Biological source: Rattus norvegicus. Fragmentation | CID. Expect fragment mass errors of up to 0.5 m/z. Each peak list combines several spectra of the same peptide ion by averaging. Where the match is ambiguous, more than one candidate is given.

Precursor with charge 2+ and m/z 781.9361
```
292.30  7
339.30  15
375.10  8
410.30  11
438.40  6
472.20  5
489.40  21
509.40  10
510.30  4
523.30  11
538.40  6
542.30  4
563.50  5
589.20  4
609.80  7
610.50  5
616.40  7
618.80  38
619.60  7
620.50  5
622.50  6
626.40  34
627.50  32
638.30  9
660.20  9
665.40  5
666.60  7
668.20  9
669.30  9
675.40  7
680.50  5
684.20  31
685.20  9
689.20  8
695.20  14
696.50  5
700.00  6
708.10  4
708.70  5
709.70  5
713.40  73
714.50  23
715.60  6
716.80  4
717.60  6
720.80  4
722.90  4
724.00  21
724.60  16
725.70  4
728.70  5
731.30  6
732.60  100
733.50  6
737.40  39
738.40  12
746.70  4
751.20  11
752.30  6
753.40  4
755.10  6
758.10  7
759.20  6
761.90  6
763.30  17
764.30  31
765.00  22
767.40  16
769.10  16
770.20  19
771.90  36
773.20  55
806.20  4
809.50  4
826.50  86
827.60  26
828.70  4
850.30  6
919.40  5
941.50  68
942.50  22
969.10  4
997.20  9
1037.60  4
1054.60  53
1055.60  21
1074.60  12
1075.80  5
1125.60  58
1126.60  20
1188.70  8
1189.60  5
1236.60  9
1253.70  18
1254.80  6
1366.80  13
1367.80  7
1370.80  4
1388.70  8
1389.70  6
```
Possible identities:
1. VPLQALDLSHNSLR, 99%
Formula: C68H115N21O21; Calculated monoisotopic mass: 1561.8576 Da; From protein: Monocyte differentiation antigen CD14 (Cd14, Q63691); Position in protein: 251-264; Residues whose order the peaks leave open: S12-L13
Matched peaks:
| m/z | ion |
|---|---|
| 292.30 | b3-H2O |
| 410.30 | a4 |
| 438.40 | b4 |
| 472.20 | y4-NH3 |
| 489.40 | y4 |
| 509.40 | b5 |
| 510.30 | b5 M+1 |
| 622.50 | b6 |
| 626.40 | y5 |
| 684.20 | y12++ |
| 713.40 | y6 |
| 714.50 | y6 M+1 |
| 732.60 | y13++ |
| 737.40 | b7 |
| 738.40 | b7 M+1 |
| 773.20 | parent-H2O++ |
| 809.50 | y7-NH3 |
| 826.50 | y7 |
| 827.60 | y7 M+1 |
| 941.50 | y8 |
| 942.50 | y8 M+1 |
| 1037.60 | y9-NH3 |
| 1054.60 | y9 |
| 1055.60 | y9 M+1 |
| 1074.60 | b10 |
| 1125.60 | y10 |
| 1126.60 | y10 M+1 |
| 1188.70 | b11 |
| 1189.60 | b11 M+1 |
| 1236.60 | y11-NH3 |
| 1253.70 | y11 |
| 1254.80 | y11 M+1 |
| 1366.80 | y12 |
| 1367.80 | y12 M+1 |
| 1370.80 | b13-H2O |
| 1388.70 | b13 |
| 1389.70 | b13 M+1 |